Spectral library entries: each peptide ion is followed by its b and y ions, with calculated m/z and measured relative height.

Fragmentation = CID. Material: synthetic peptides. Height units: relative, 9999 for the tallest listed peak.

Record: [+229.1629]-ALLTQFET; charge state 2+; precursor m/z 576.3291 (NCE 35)
249.108|1514[y2] 301.207|606[b1] 396.177|1514[y3] 414.291|606[b2] 524.235|1817[y4]
527.375|5151[b3] 625.283|2121[y5] 628.423|2424[b4] 738.367|303[y6] 756.482|9999[b5]
903.550|4848[b6] 1032.593|909[b7]

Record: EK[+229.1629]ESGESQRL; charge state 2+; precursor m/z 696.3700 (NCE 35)
388.698|810[y7++] 487.308|1351[b2] 503.294|4323[y4] 552.772|1351[b8++] 616.350|4594[b3]
630.823|9999[b9++] 631.849|8378[y9++] 632.336|8378[y5] 760.404|810[b5] 776.390|4865[y7]
889.446|4865[b6] 905.432|810[y8] 976.478|540[b7]

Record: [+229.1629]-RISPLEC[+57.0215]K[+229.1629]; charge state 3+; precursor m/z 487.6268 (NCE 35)
188.642|200[y1++] 193.639|500[b1++] 250.181|300[b2++] 268.657|900[y2++] 293.697|1999[b3++]
333.178|1400[y3++] 342.224|500[b4++] 376.276|5000[y1] 386.271|600[b1] 389.720|300[y4++]
398.766|3701[b5++] 438.247|1600[y5++] 463.287|9198[b6++] 499.355|200[b2] 536.306|9999[y2]
538.305|700[y7++] 543.302|1300[b7++] 586.387|500[b3] 665.349|5497[y3] 683.440|200[b4]
778.433|600[y4] 796.524|700[b5] 875.486|1000[y5] 925.567|900[b6] 962.518|300[y6]
1075.602|100[y7]

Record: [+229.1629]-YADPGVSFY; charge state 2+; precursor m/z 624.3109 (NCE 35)
329.150|1750[y2] 416.182|4499[y3] 464.271|250[b2] 515.250|500[y4] 579.298|2250[b3]
669.324|1750[y6] 733.372|500[b5] 784.351|250[y7] 832.440|9999[b6] 919.472|3249[b7]
1066.541|750[b8]

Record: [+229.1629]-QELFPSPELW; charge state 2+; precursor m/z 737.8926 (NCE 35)
318.181|600[y2] 358.229|200[b1] 487.271|300[b2] 544.277|3000[y4] 600.355|3000[b3]
631.309|200[y5] 728.361|6298[y6] 747.424|9999[b4] 844.477|100[b5] 875.430|1899[y7]
931.509|4899[b6] 988.514|100[y8] 1157.604|2099[b8] 1270.688|1300[b9]

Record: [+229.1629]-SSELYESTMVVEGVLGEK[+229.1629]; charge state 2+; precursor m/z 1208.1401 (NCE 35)
376.276|1999[y1] 404.234|200[b2] 505.318|1100[y2] 533.277|4699[b3] 562.340|6298[y3]
645.370|300[y10++] 646.361|4599[b4] 675.424|4899[y4] 695.894|100[y11++] 774.492|1800[y5]
809.424|5000[b5] 831.514|7797[y6] 885.463|400[y14++] 938.467|6899[b6] 942.005|1800[y15++]
960.556|6201[y7] 1006.527|400[y16++] 1025.499|3701[b7] 1059.625|9999[y8] 1126.547|3999[b8]
1158.693|6401[y9] 1257.587|4099[b9] 1289.734|3601[y10] 1356.655|7797[b10] 1390.781|2800[y11]
1455.724|4099[b11] 1477.813|4799[y12] 1584.766|4299[b12] 1606.856|1999[y13] 1641.788|900[b13]
1740.856|1200[b14] 1769.919|1899[y14] 1853.940|1600[b15] 1883.003|700[y15] 1910.962|200[b16]

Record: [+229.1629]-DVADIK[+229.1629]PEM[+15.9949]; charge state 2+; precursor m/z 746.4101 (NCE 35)
345.197|1800[b1] 392.149|800[y3] 444.266|1100[b2] 515.303|1000[b3] 550.839|7699[b6++]
574.315|300[y8++] 599.366|600[b7++] 630.330|9999[b4] 663.887|6699[b8++] 862.491|3701[y5]
977.518|600[y6] 1048.555|800[y7] 1100.672|1999[b6] 1147.623|700[y8]

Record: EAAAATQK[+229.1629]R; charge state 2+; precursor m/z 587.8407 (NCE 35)
175.119|500[y1] 201.087|300[b2] 272.124|700[b3] 343.161|400[b4] 381.245|200[y4++]
414.198|200[b5] 416.764|700[y5++] 452.282|1200[y6++] 487.801|2099[y7++] 500.785|400[b8++]
515.246|1400[b6] 523.319|9999[y8++] 532.377|600[y2] 643.305|900[b7] 660.435|400[y3]
761.483|1400[y4] 832.520|1400[y5] 903.557|800[y6] 974.594|400[y7] 1000.562|2300[b8]

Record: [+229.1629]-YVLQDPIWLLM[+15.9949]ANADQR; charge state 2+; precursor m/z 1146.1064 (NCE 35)
393.234|857[b1] 492.302|1142[b2] 605.386|857[b3] 674.322|286[y6] 733.445|1142[b4]
848.472|9999[b5] 934.441|571[y8] 1047.525|571[y9] 1058.608|1142[b7] 1233.604|571[y10]
1244.688|571[b8] 1357.772|571[b9] 1443.741|5141[y12] 1470.856|571[b10] 1558.768|571[y13]
1799.911|286[y15] 1989.035|857[b15]

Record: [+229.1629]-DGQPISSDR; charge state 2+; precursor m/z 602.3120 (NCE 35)
175.119|1500[y1] 290.146|400[y2] 345.197|7201[b1] 377.178|400[y3] 401.706|100[y7++]
402.219|1300[b2] 430.217|300[y8++] 464.210|1000[y4] 530.277|7997[b3] 577.294|400[y5]
627.330|700[b4] 674.347|4299[y6] 740.414|3999[b5] 802.405|600[y7] 827.446|1400[b6]
859.427|9398[y8] 914.478|600[b7] 1029.505|9999[b8]

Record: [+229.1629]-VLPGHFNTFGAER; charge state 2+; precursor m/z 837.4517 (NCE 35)
329.239|2800[b1] 432.220|200[y4] 440.766|100[b6++] 442.323|3899[b2] 539.375|700[b3]
548.311|100[b8++] 568.268|200[y10++] 579.289|300[y5] 596.397|300[b4] 616.794|800[y11++]
650.356|400[b10++] 673.336|1400[y12++] 680.336|400[y6] 685.875|500[b11++] 733.456|700[b5]
750.396|700[b12++] 794.379|800[y7] 880.524|400[b6] 941.448|1200[y8] 994.567|400[b7]
1078.506|500[y9] 1135.528|600[y10] 1232.581|9999[y11] 1242.683|200[b9] 1299.705|400[b10]
1345.665|2300[y12] 1499.784|1000[b12]

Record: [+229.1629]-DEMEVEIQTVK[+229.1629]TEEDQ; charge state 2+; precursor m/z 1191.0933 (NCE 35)
345.197|200[b1] 474.240|600[b2] 605.280|400[b3] 734.323|1700[b4] 833.391|1400[b5]
880.979|1700[b11++] 931.503|700[b12++] 962.434|2400[b6] 978.494|1400[y6] 996.024|1400[b13++]
1060.545|2199[b14++] 1075.518|1600[b7] 1077.562|600[y7] 1118.059|9999[b15++] 1178.610|400[y8]
1203.576|700[b8] 1304.624|400[b9] 1306.669|800[y9] 1403.693|400[b10] 1419.753|900[y10]
1548.795|800[y11] 1647.864|500[y12] 1776.906|200[y13] 1907.947|200[y14]

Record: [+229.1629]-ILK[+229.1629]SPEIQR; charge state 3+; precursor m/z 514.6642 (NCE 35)
175.119|800[y1] 303.178|100[y2] 343.254|600[b1] 407.302|1200[b3++] 416.262|1999[y3]
450.818|1800[b4++] 456.338|500[b2] 499.344|200[b5++] 543.827|500[y7++] 563.865|9999[b6++]
600.369|2300[y8++] 620.407|2500[b7++] 642.357|600[y5] 684.437|5000[b8++] 729.389|600[y6]